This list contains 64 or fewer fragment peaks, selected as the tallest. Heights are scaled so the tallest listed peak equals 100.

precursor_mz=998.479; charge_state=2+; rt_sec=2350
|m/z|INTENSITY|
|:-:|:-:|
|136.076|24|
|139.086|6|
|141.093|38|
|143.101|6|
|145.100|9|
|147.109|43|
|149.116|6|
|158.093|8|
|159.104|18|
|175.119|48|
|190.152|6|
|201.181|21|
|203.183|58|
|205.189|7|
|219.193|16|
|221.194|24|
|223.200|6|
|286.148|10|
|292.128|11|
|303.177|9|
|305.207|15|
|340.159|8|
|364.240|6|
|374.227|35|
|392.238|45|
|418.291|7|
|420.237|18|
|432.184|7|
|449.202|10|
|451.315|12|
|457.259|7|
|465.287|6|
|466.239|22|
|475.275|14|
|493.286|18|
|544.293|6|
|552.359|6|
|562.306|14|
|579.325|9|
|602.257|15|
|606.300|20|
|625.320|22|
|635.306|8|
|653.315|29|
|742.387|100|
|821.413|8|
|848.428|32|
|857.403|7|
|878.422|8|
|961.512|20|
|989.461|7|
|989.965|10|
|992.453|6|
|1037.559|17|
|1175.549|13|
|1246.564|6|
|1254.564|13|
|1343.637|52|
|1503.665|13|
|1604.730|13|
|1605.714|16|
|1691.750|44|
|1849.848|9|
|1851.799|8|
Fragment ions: y1 +R 175.119, y2 +Q 303.177, y3 +Y 466.239, y4 +I 579.325, y5 +Y 742.387, y6 +D 857.403, y9 +GNF 1175.549, y10 +A 1246.564, y11 +P 1343.637, y12 +C[Carbamidomethyl] 1503.665, y13 +T 1604.730, b1 +[iTRAQ8plex]-S 392.238, b2 +T 493.286, b3 +C[Carbamidomethyl] 653.315, b5 +PA 821.413, b6 +G 878.422, b9 +NFD 1254.564, y1-NH3 158.093, y2-NH3 286.148, y4-NH3 562.306, b2-H2O 475.275, b3-H2O 635.306, a3 625.320, prec-H2O++ 989.461, prec-NH3++ 989.965, internal YQ 292.128, internal PAGN 340.159, internal PAGNFD 602.257, imm(Y) 136.076
Sequence: [iTRAQ8plex]-STC[Carbamidomethyl]PAGNFDYIYQR (prob. 0.99)
Modifications: an iTRAQ 8-plex tag on the N-terminus and carbamidomethylation on C3; Chemical formula: C81[13C]7H130N23[15N]O27S; Calculated mass: 1994.9463 Da; Matched intensity: 50%; Cleavages seen: 12 of 13; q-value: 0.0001; Protein match: Peritrophin-44-like protein (C7M84_000705, A0A3R7PRT5); Species: Penaeus vannamei; Neutral mass: 1994.943 Da; Termini: one end was not made by the enzyme; Order not fixed by the main ion series: N7-F8

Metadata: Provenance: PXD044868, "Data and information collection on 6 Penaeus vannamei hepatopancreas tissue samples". Origin (species): Penaeus vannamei. Digest: trypsin. Acquisition was done on Q Exactive HF.